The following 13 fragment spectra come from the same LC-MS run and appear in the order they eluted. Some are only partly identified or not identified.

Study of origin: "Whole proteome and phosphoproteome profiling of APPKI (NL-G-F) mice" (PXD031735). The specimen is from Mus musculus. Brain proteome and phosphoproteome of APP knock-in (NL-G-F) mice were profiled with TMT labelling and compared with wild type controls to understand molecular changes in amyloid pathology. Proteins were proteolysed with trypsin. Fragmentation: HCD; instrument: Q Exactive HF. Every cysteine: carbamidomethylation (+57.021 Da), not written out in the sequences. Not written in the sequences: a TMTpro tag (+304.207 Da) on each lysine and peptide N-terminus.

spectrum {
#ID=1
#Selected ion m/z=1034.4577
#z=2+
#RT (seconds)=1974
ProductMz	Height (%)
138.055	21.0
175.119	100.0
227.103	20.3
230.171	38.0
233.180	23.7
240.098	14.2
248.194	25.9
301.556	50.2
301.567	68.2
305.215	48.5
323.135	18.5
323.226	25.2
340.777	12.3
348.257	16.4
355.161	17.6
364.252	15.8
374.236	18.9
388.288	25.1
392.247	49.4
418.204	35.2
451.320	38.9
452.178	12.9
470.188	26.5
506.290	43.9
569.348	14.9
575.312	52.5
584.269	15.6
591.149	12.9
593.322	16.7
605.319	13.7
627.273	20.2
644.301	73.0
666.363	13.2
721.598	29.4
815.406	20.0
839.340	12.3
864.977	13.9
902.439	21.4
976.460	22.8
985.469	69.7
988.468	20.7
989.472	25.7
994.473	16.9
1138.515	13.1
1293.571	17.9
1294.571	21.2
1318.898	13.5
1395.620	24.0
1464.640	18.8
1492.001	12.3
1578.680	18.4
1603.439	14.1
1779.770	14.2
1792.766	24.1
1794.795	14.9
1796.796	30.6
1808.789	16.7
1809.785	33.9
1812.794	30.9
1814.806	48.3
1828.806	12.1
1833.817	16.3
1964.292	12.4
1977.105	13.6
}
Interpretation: SNST(ph)SSMSSGLPEQDR at M+1
Assignment confidence: 85%
Lower-ranked matches: SNS(ph)TSSMSSGLPEQDR at M+1, 5%
Theoretical neutral mass: 2065.8948 Da | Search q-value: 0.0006
Annotated peaks (first sequence): {"y1+": 175.119, "intact tag": 305.215, "internal-PEQ": 355.161, "a1+": 364.252, "b1+": 392.247, "y3+": 418.204, "internal-PEQD": 470.188, "b2+": 506.290, "b3-H2O+": 575.312, "b3+": 593.322, "y5-NH3+": 627.273, "y5+": 644.301, "y9+": 988.468, "y9+ M+1": 989.472, "y12+": 1293.571, "y12+ M+1": 1294.571}

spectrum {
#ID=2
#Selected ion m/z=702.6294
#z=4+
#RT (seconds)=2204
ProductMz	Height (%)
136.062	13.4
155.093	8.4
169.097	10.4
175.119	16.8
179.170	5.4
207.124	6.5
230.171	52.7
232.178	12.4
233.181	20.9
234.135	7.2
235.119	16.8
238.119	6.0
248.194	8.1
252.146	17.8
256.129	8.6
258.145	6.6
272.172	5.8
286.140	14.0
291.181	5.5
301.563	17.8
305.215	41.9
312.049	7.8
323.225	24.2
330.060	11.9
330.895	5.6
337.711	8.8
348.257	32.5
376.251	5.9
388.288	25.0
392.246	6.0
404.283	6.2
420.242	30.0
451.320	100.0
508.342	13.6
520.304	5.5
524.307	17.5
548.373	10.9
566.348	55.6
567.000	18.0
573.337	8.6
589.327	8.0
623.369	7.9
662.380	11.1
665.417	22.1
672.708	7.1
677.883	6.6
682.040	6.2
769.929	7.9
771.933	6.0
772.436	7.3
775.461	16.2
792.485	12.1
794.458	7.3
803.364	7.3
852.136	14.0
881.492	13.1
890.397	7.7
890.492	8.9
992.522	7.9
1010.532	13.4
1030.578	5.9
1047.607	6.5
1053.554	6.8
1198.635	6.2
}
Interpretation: DKKES(ph)TDESEVDK at M+1
Assignment confidence: 65%
Lower-ranked matches: DKKEST(ph)DESEVDK at M+1, 35%
Annotated peaks (first sequence): {"intact tag": 305.215, "a1+": 392.246, "b1+": 420.242, "y1+": 451.320, "y2+": 566.348, "y3+": 665.417, "p-H3PO4++++": 677.883, "b6-H3PO4++": 792.485, "y4+": 794.458, "y5+": 881.492, "y6-H2O+": 992.522, "y6+": 1010.532}

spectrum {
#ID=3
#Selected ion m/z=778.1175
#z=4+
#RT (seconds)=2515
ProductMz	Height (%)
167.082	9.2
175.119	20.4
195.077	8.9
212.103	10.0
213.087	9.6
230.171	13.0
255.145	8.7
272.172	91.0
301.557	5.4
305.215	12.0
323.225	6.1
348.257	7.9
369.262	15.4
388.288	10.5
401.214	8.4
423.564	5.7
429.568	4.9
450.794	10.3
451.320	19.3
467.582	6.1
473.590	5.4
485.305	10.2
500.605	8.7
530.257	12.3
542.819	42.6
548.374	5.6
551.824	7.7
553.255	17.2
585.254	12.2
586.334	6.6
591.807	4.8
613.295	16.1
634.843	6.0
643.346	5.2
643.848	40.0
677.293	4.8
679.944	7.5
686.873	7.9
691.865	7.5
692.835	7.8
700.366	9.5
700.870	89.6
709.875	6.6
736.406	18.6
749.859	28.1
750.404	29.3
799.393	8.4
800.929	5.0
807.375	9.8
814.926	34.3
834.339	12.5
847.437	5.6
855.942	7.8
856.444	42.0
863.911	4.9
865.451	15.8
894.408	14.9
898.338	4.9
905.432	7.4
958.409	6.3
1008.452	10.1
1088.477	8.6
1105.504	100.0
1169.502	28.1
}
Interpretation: KYSN(deam)SDNVET(ph)IPNSGHM(ox)EEPR
Assignment confidence: 75%
Lower-ranked matches: KYSNSDN(deam)VET(ph)IPNSGHM(ox)EEPR, 10%
Annotated peaks (first sequence): {"y1+": 175.119, "internal-PN": 212.103, "y2-NH3+": 255.145, "y2+": 272.172, "intact tag": 305.215, "b1++": 369.262, "y3+": 401.214, "b2++": 450.794, "b3-H2O++": 485.305, "y4+": 530.257, "b4-H2O++": 542.819, "b4++": 551.824, "y10-CH4SO++": 553.255, "y10++": 585.254, "b5-H2O++": 586.334, "y5-CH4SO+": 613.295, "b6-H2O++": 643.848, "y5+": 677.293, "b7-H2O++": 700.870, "b7++": 709.875, "b8-H2O++": 750.404, "y7-CH4SO+": 807.375, "b9-H2O++": 814.926, "b10-H3PO4++": 865.451, "y8-CH4SO+": 894.408, "b10-H2O++": 905.432, "y8+": 958.409, "y9-CH4SO+": 1008.452, "y10-CH4SO+": 1105.504, "y10+": 1169.502}

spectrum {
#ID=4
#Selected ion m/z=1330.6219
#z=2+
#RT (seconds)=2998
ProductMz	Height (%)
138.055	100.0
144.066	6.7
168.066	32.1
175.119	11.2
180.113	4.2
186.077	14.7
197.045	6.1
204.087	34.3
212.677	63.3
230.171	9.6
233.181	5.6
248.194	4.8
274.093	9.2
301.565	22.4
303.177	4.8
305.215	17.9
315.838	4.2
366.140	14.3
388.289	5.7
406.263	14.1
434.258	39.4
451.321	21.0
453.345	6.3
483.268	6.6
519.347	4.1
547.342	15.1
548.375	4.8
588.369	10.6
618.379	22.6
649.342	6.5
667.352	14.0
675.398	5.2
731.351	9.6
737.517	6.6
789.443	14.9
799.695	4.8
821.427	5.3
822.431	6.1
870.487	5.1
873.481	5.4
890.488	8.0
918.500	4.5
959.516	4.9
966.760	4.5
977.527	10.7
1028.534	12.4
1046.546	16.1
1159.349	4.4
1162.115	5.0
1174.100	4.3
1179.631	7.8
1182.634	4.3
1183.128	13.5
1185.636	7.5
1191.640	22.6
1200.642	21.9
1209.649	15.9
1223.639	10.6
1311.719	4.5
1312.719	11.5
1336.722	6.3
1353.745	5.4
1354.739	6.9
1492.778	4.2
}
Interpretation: ELAGNTSS(ph)PPLS(ph)PGRPSPM(ox)QR at M+1
Assignment confidence: 70%
Lower-ranked matches: ELAGNTSS(ph)PPLSPGRPS(ph)PM(ox)QR at M+1, 15%; ELAGNTSSPPLS(ph)PGRPS(ph)PM(ox)QR at M+1, 10%
Annotated peaks (first sequence): {"y1+": 175.119, "y2+": 303.177, "intact tag": 305.215, "a1+": 406.263, "b1+": 434.258, "y4-CH4SO+": 483.268, "a2+": 519.347, "b2+": 547.342, "b3+": 618.379, "y6-CH4SO+": 667.352, "b4+": 675.398, "y6+": 731.351, "b5+": 789.443, "b6+": 890.488, "b7-H2O+": 959.516, "b7+": 977.527, "b8-H3PO4+": 1046.546, "y11-H3PO4+": 1223.639, "b11-H3PO4+": 1353.745, "b11-H3PO4+ M+1": 1354.739}

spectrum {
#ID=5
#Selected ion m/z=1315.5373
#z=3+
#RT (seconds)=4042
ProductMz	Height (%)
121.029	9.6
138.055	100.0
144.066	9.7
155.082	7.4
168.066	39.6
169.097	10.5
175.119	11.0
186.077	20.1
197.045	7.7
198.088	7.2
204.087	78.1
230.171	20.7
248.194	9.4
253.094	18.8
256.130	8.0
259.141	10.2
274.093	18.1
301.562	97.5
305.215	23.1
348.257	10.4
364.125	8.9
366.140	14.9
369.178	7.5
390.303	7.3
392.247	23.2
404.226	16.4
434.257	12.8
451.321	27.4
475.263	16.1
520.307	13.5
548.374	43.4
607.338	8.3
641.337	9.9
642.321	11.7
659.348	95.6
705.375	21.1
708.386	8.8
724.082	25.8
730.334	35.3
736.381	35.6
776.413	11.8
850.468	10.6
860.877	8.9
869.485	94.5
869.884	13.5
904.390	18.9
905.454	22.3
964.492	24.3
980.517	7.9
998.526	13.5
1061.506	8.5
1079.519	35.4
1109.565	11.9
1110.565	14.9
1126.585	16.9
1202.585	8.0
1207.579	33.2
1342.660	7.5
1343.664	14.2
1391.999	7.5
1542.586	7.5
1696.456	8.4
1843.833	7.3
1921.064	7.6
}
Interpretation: SQSELDDQHDY(ph)DS(ph)VASDEDTDQEPLPSAGATR at M+2
Assignment confidence: 35%
Lower-ranked matches: SQSELDDQHDY(ph)DSVAS(ph)DEDTDQEPLPSAGATR at M+2, 30%; SQSELDDQHDYDS(ph)VAS(ph)DEDTDQEPLPSAGATR at M+2, 30%
Annotated peaks (first sequence): {"y1+": 175.119, "internal-PSA": 256.130, "y2-NH3+": 259.141, "intact tag": 305.215, "b1+": 392.247, "y4+": 404.226, "y5+": 475.263, "b2+": 520.307, "b3+": 607.338, "y7-H2O+": 641.337, "y7-NH3+": 642.321, "y7+": 659.348, "a4+": 708.386, "b10++": 730.334, "b4+": 736.381, "y9+": 869.485, "b6+": 964.492, "y10-H2O+": 980.517, "y10+": 998.526, "b7-H2O+": 1061.506, "b7+": 1079.519, "y11-NH3+": 1109.565, "y11-NH3+ M+1": 1110.565, "y11+": 1126.585, "b8+": 1207.579, "y13+": 1342.660, "y13+ M+1": 1343.664}

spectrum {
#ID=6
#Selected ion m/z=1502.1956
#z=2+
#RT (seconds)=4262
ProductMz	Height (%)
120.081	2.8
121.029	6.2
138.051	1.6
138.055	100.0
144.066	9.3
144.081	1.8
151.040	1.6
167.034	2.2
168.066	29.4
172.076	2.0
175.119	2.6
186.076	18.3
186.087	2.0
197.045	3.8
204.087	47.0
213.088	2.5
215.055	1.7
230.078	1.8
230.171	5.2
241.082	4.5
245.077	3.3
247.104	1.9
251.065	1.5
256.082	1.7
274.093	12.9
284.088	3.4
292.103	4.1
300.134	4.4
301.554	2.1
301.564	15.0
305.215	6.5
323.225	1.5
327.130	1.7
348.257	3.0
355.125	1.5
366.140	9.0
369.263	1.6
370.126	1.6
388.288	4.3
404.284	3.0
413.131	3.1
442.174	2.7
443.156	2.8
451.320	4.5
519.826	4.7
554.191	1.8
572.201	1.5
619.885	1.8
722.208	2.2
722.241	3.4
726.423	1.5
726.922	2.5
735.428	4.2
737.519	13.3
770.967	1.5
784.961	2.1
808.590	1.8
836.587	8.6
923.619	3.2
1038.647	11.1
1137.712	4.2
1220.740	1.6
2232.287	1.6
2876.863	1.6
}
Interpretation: KVSDVTSSGVQS(ph)FDEEEGDANN at M+1
Assignment confidence: 90%
Lower-ranked matches: nothing close
Theoretical neutral mass: 3001.3687 Da
Annotated peaks: {"immonium F": 120.081, "y2-NH3+": 230.078, "y2+": 247.104, "intact tag": 305.215, "b1+": 737.519, "a2+": 808.590, "b2+": 836.587, "b3+": 923.619, "b4+": 1038.647, "b5+": 1137.712}

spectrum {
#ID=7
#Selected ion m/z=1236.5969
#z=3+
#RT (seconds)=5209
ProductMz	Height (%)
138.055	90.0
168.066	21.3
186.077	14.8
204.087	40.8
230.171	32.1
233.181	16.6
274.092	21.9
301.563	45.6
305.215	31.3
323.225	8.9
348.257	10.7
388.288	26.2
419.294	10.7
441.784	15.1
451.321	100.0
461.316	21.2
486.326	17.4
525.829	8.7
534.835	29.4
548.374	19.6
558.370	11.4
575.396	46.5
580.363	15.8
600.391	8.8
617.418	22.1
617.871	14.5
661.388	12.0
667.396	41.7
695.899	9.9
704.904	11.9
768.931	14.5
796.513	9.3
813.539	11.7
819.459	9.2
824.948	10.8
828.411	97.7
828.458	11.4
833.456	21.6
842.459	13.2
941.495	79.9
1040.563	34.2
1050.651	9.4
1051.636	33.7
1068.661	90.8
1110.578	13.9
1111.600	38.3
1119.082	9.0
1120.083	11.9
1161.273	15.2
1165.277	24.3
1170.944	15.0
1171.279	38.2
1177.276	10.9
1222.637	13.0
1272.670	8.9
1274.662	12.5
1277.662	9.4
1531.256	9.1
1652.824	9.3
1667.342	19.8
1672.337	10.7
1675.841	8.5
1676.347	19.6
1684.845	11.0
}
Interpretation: RRPVS(ph)VSPSSSQEIS(ph)ENQYAVICSEK at M+2
Assignment confidence: 35%
Lower-ranked matches: RRPVSVS(ph)PSSSQEIS(ph)EN(deam)QYAVICSEK at M+1, 30%; RRPVSVS(ph)PSSSQEIS(ph)ENQ(deam)YAVICSEK at M+1, 10%; RRPVSVS(ph)PSSSQEIS(ph)ENQYAVICSEK at M+2, 10%
Annotated peaks (first sequence): {"intact tag": 305.215, "b5-H3PO4++": 441.784, "y1+": 451.321, "b1+": 461.316, "b7-H3PO4++": 534.835, "y2+": 580.363, "b2-NH3+": 600.391, "b2+": 617.418, "y3+": 667.396, "b4-NH3+": 796.513, "b4+": 813.539, "b13-H3PO4++": 842.459, "b7-H3PO4+": 1068.661}

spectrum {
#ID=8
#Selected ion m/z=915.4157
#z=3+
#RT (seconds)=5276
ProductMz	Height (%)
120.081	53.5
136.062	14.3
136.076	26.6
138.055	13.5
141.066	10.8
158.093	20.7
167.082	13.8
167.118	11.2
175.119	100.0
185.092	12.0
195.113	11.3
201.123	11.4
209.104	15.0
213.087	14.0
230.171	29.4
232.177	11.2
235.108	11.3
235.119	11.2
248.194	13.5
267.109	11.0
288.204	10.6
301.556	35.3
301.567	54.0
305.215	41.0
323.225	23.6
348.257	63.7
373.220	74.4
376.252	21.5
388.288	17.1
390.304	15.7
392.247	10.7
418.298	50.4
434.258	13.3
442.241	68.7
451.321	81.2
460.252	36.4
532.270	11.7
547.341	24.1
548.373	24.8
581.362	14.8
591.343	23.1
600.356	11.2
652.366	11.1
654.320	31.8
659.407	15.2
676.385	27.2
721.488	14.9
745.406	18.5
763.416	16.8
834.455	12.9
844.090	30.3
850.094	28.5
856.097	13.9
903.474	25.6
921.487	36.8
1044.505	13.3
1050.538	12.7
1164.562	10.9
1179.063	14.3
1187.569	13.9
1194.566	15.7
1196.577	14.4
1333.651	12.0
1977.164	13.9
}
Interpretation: LEESASFESLS(ph)PSSRPDS(ph)PTR at M+1
Assignment confidence: 30%
Lower-ranked matches: LEESASFES(ph)LSPSSRPDS(ph)PTR at M+1, 15%; LEESASFESLSPSS(ph)RPDS(ph)PTR at M+1, 15%; LEESASFESLSPS(ph)SRPDS(ph)PTR at M+1, 15%
Annotated peaks (first sequence): {"immonium F": 120.081, "y1-NH3+": 158.093, "y1+": 175.119, "intact tag": 305.215, "y3+": 373.220, "a1+": 390.304, "b1+": 418.298, "y4-H3PO4+": 442.241, "b2+": 547.341, "y6-H3PO4+": 654.320, "b3+": 676.385, "b4-H2O+": 745.406, "b4+": 763.416, "b5+": 834.455, "b6-H2O+": 903.474, "b6+": 921.487, "b7-H2O+": 1050.538}

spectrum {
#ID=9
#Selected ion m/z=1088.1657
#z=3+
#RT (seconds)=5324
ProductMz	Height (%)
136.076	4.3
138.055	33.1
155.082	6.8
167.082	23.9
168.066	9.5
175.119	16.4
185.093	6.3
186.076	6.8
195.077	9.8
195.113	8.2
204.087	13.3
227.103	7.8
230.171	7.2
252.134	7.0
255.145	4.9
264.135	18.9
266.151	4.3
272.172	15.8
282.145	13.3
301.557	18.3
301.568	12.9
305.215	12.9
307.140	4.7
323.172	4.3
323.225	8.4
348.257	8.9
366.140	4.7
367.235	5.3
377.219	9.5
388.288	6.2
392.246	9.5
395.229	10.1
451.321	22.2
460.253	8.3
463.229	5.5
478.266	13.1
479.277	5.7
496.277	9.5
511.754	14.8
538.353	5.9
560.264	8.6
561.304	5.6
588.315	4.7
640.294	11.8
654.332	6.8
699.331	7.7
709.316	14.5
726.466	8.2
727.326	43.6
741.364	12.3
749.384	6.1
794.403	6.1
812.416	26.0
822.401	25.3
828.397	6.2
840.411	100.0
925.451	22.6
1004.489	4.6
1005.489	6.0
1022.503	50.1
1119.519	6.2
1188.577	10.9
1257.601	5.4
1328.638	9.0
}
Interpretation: SSCSLPPSLTTSTLAS(ph)PS(ph)PPSSGHSTPR at M+2
Assignment confidence: 75%
Lower-ranked matches: nothing close
Annotated peaks: {"y1+": 175.119, "y2-NH3+": 255.145, "internal-PPS-H2O": 264.135, "y2+": 272.172, "internal-PPS": 282.145, "intact tag": 305.215, "b1+": 392.246, "internal-SLPP": 395.229, "y4+": 460.253, "y9++": 463.229, "b2+": 479.277, "internal-PPSLT": 496.277, "y10++": 511.754, "y6+": 654.332, "y7+": 741.364, "y8+": 828.397, "y9+": 925.451, "y10-H2O+": 1004.489, "y10-H2O+ M+1": 1005.489, "y10+": 1022.503, "y12-H3PO4+": 1188.577}

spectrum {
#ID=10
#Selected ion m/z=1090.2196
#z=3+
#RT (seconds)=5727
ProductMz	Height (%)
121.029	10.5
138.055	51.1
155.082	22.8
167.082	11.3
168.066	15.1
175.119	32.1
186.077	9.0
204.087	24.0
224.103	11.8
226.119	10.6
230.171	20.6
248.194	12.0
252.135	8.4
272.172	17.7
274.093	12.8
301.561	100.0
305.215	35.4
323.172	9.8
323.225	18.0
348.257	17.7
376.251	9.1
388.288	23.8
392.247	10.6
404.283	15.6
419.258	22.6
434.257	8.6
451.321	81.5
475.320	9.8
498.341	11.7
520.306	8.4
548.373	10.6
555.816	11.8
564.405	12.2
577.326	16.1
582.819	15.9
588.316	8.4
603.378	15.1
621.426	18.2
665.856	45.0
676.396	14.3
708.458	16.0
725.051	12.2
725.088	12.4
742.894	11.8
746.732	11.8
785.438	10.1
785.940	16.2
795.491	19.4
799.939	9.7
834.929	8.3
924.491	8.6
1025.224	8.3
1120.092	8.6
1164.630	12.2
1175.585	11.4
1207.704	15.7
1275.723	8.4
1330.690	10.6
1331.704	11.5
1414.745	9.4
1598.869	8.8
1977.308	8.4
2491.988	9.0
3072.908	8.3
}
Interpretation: NTGVSSASRPS(ph)PGIPTS(ph)PSNLSSGLK at M+2
Assignment confidence: 60%
Lower-ranked matches: NTGVSSASRPS(ph)PGIPTSPS(ph)NLSSGLK at M+2, 30%; NTGVSSASRPS(ph)PGIPT(ph)SPSNLSSGLK at M+2, 5%
Annotated peaks (first sequence): {"intact tag": 305.215, "b1+": 419.258, "y1+": 451.321, "b2+": 520.306, "y2+": 564.405, "b3+": 577.326, "b9++": 582.819, "y3+": 621.426, "b11-H3PO4++": 665.856, "b4+": 676.396, "y4+": 708.458, "b13-H3PO4++": 742.894, "y5+": 795.491, "b9+": 1164.630, "y10-H3PO4+": 1275.723}

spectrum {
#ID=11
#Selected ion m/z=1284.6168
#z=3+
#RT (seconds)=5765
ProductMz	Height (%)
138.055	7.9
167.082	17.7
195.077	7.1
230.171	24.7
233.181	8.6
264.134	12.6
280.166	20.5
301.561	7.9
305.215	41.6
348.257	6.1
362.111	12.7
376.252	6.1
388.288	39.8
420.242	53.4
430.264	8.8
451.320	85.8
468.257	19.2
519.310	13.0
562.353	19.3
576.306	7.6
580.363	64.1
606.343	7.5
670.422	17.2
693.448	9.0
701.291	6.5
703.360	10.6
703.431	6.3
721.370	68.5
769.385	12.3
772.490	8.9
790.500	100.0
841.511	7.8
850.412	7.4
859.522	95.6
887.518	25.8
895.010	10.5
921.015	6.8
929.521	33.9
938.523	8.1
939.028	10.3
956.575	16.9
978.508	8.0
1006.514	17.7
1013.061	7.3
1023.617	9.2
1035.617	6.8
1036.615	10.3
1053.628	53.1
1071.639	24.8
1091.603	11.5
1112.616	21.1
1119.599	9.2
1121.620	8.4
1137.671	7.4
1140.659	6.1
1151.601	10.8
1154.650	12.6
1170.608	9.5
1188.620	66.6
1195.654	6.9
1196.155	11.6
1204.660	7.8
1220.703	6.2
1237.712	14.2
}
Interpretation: DVVLQWGEMPTSVAYIRS(ph)NQT(ph)MGWGEK at M+1
Assignment confidence: 10%
Lower-ranked matches: DVVLQWGEMPTS(ph)VAYIRSNQT(ph)MGWGEK at M+1, 10%; DVVLQWGEMPT(ph)SVAYIRSNQT(ph)MGWGEK at M+1, 5%; DVVLQWGEMPTSVAY(ph)IRSNQT(ph)MGWGEK at M+1, 5%
Annotated peaks (first sequence): {"intact tag": 305.215, "b1+": 420.242, "y1+": 451.320, "b2+": 519.310, "y2-H2O+": 562.353, "y2+": 580.363, "b5-H2O+": 841.511, "b5+": 859.522}

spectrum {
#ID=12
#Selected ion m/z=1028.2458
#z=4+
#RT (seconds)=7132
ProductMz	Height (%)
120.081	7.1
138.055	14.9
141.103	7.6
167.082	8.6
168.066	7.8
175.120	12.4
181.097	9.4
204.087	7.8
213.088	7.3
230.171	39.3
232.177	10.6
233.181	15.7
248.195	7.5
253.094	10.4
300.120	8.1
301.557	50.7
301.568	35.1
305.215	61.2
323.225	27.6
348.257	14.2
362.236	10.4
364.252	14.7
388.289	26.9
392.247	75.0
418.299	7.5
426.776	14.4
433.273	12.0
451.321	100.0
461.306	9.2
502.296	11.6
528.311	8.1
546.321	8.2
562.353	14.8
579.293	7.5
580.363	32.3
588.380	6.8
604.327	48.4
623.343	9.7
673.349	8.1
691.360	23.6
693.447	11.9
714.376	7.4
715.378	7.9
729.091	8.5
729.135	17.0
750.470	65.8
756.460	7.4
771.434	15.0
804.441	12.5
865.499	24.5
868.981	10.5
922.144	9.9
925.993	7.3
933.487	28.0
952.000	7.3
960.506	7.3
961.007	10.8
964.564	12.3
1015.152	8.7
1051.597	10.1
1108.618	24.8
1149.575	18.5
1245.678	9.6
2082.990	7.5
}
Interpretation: SPDSLEFS(ph)PGKDS(ph)PSSDVFDHGSVDGLEK at M+2
Assignment confidence: 60%
Lower-ranked matches: SPDSLEFS(ph)PGKDSPSS(ph)DVFDHGSVDGLEK at M+2, 20%; SPDSLEFS(ph)PGKDSPS(ph)SDVFDHGSVDGLEK at M+2, 15%
Annotated peaks (first sequence): {"immonium F": 120.081, "internal-PD": 213.088, "internal-DH": 253.094, "internal-PDS": 300.120, "intact tag": 305.215, "a1+": 364.252, "b1+": 392.247, "y1+": 451.321, "a2+": 461.306, "y2-H2O+": 562.353, "y2+": 580.363, "b3+": 604.327, "y9++": 623.343, "b4-H2O+": 673.349, "b4+": 691.360, "y3+": 693.447, "y4+": 750.470, "b5+": 804.441, "y5+": 865.499, "b12-H3PO4++": 925.993, "b6+": 933.487, "y6+": 964.564, "y7+": 1051.597, "y8+": 1108.618, "b8-H3PO4+": 1149.575, "y9+": 1245.678}

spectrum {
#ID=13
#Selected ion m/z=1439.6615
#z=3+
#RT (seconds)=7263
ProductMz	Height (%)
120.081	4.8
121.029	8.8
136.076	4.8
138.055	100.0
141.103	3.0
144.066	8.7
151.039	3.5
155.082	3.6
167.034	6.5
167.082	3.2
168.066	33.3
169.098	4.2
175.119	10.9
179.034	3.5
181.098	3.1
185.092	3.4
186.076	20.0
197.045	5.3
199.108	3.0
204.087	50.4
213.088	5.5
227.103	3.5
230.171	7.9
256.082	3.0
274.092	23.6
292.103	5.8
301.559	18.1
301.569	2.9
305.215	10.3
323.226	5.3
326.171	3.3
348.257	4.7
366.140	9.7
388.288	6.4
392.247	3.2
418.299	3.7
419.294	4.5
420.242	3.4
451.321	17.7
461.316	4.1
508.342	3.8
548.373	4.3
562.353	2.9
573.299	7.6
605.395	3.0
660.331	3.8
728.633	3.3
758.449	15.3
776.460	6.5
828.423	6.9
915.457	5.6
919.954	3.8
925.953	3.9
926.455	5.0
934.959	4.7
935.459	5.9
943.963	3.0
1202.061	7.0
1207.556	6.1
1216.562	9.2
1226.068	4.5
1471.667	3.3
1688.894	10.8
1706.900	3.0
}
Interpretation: RLSDS(ph)SFVANLPNGYMPDLQRPESSSS(ph)SPASPATER at M+2
Assignment confidence: 10%
Lower-ranked matches: RLSDSS(ph)FVANLPNGYMPDLQRPESSSS(ph)SPASPATER at M+2, 10%; RLSDS(ph)SFVANLPNGYMPDLQRPESS(ph)SSSPASPATER at M+2, 10%; RLSDS(ph)SFVANLPNGYMPDLQRPES(ph)SSSSPASPATER at M+2, 5%
Annotated peaks (first sequence): {"immonium F": 120.081, "immonium Y": 136.076, "y1+": 175.119, "intact tag": 305.215, "b1+": 461.316, "y5+": 573.299, "y6+": 660.331, "b4-H2O+": 758.449, "b4+": 776.460, "y8+": 828.423, "y9+": 915.457, "y18-H3PO4++": 934.959, "y18-H3PO4++ M+1": 935.459, "y23-H3PO4++": 1216.562, "y15-H3PO4+": 1471.667}